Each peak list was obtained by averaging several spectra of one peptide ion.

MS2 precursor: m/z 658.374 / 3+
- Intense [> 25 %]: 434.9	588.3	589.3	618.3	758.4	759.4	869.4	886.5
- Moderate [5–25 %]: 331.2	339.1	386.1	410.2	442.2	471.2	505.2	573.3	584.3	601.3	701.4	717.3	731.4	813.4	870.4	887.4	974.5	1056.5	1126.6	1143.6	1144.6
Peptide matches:
1. LFGSNVLVSGLQGLGAEIAK [99%]
Elemental formula: C89H149N23O27; Calculated monoisotopic mass: 1972.0993 Da; Bonds covered: 10 of 19
What each peak is: [(331.2, "y3"), (442.2, "y4-H2O"), (588.3, "y6"), (589.3, "y6 iso1"), (601.3, "b6-NH3"), (618.3, "b6"), (701.4, "y7"), (731.4, "b7"), (758.4, "y8"), (759.4, "y8 iso1"), (869.4, "b18-H2O^2 or y9-NH3"), (886.5, "y9"), (887.4, "y9 iso1"), (974.5, "b10"), (1056.5, "y11"), (1126.6, "y12-NH3"), (1143.6, "y12"), (1144.6, "y12 iso1")]

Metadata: Sample origin: Zea mays. Note that fragmentation was by HCD. Expect fragment mass errors of up to 0.5 m/z.